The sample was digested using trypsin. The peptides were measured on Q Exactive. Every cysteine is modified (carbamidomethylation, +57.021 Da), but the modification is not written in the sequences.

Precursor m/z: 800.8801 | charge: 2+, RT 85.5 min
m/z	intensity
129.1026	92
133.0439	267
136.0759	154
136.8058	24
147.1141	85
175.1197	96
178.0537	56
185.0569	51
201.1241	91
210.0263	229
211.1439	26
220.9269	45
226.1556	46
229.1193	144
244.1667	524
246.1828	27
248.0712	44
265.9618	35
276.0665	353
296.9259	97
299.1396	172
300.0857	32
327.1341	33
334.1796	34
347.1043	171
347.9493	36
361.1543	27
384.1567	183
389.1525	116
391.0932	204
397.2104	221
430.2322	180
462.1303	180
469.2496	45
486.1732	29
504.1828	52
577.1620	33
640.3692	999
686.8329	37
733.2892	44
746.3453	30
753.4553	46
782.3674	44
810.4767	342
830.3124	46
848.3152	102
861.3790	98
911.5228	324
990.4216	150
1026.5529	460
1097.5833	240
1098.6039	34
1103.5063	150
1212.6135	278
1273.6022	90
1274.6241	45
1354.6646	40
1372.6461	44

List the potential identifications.
#1 LDCDADTGLPLGEPK (prob. 99%)

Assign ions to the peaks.
y1-H2O = 129.1026 | imm. C(cam) = 133.0439 | y1 = 147.1141 | a2 = 201.1241 | int(LP) = 211.1439 | y2-H2O = 226.1556 | b2 = 229.1193 | y2 = 244.1667 | int(DC-CO) = 248.0712 | int(DC) = 276.0665 | int(CDA) = 347.1043 | a3 = 361.1543 | b3 = 389.1525 | int(DCD) = 391.0932 | int(PLGE) = 397.2104 | y4 = 430.2322 | int(DCDA) = 462.1303 | b4-H2O = 486.1732 | b4 = 504.1828 | y6 = 640.3692 | y13++ = 686.8329 | y7 = 753.4553 | y8 = 810.4767 | b8-H2O = 830.3124 | b8 = 848.3152 | y9 = 911.5228 | y10 = 1026.5529 | y11 = 1097.5833 | y12 = 1212.6135 | y13 = 1372.6461

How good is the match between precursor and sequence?
The error is +0.4 ppm, given a calculated m/z of 800.8798.

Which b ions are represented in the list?
b2, b3, b4 and b8.